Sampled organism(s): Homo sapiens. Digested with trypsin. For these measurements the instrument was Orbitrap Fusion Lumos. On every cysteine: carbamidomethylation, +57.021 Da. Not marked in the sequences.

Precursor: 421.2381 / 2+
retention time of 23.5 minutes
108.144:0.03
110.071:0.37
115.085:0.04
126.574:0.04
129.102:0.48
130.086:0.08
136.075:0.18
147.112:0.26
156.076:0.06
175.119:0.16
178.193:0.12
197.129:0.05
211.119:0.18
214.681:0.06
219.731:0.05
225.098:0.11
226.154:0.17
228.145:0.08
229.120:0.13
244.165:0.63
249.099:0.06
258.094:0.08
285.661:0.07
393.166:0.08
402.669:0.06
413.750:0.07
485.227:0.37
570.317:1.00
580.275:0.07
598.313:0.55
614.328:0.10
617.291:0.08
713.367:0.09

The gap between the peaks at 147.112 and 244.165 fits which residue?
A residue mass of 97.053, that of proline (P), matches the observed gap of 97.053.

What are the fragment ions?
mz,ion
129.102,y1-H2O
130.086,y1-NH3
147.112,y1
211.119,b2-NH3
226.154,y2-H2O
228.145,b2
244.165,y2
485.227,b4
570.317,a5
598.313,b5
614.328,y5

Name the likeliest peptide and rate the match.
ARPCIPK
Probability: 0.95